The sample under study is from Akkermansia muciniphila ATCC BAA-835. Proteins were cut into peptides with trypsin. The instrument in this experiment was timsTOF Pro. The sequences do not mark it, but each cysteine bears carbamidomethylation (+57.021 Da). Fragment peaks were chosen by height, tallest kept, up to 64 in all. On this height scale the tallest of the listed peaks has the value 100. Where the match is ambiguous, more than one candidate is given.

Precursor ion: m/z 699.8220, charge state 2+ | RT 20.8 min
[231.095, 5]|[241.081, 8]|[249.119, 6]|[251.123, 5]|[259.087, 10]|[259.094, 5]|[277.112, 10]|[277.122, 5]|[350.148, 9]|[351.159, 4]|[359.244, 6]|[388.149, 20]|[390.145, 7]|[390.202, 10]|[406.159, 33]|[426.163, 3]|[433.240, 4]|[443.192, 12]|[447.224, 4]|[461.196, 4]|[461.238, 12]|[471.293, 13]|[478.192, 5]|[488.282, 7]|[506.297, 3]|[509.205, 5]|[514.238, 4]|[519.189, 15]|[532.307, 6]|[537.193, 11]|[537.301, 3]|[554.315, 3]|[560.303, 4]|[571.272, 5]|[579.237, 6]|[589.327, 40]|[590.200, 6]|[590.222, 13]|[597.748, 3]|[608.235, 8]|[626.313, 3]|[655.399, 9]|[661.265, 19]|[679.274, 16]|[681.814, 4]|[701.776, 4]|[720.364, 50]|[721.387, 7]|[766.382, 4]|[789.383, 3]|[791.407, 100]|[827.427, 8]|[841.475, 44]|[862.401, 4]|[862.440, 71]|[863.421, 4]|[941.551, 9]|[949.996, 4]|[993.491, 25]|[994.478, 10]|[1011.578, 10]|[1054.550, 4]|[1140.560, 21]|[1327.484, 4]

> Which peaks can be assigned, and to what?
ion	m/z
y3+	359.244
y4+	488.282
y5+	589.327
y6+	720.364
y7+	791.407
y8+	862.440
y9+	993.491
y10+	1140.560
b2+	259.094
b3+	406.159
b4+	537.193
b5+	608.235
b6+	679.274
b2-H2O+	241.081
b3-H2O+	388.149
b4-H2O+	519.189
b5-H2O+	590.222
b6-H2O+	661.265
a2+	231.095
a4+	509.205

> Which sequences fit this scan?
#1 EEFMAAMTEAIR - confident, 99%

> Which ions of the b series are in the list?
b2, b3, b4, b5 and b6.